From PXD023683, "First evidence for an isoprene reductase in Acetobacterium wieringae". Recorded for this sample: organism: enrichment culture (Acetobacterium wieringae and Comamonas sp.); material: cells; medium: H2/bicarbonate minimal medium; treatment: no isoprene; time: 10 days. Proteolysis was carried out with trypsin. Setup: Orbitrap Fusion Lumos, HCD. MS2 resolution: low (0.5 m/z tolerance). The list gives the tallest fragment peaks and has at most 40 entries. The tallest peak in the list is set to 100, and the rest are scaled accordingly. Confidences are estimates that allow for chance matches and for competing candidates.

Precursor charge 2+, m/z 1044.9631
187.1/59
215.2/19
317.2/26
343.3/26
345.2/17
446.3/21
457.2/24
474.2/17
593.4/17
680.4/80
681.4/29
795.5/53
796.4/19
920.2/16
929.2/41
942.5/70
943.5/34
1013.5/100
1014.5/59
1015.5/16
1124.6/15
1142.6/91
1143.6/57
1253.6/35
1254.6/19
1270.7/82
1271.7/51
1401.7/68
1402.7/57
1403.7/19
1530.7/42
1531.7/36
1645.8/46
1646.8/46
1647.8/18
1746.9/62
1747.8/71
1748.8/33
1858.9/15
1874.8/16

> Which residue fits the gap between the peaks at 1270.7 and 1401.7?
Measured gap 131.0 versus residue mass 131.0: a match to methionine (M).

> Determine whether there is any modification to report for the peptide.
No, none to report.

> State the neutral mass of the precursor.
2087.912 Da = 2 × (m/z − 1.00728).

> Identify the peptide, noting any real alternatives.
TIQTDEMQEAFDSFEAAR
Probability: 0.99

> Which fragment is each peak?
187.1 -> a2, 215.2 -> b2, 317.2 -> y3, 343.3 -> b3, 446.3 -> y4, 593.4 -> y5, 680.4 -> y6, 681.4 -> y6 isotope, 795.5 -> y7, 796.4 -> y7 isotope, 942.5 -> y8, 943.5 -> y8 isotope, 1013.5 -> y9, 1014.5 -> y9 isotope, 1124.6 -> y10-H2O, 1142.6 -> y10, 1143.6 -> y10 isotope, 1253.6 -> y11-NH3, 1254.6 -> y11-NH3 isotope, 1270.7 -> y11, 1271.7 -> y11 isotope, 1401.7 -> y12, 1402.7 -> y12 isotope, 1530.7 -> y13, 1531.7 -> y13 isotope, 1645.8 -> y14, 1646.8 -> y14 isotope, 1746.9 -> y15, 1747.8 -> y15 isotope, 1874.8 -> y16

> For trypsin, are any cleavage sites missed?
There are none.

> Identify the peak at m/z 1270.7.
The ion y11 gives the peak at m/z 1270.7; it corresponds to the last 11 residues (QEAFDSFEAAR), charge 1+.

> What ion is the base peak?
m/z 1013.5 is assigned as y9, that is, the last 9 residues (AFDSFEAAR), charge 1+.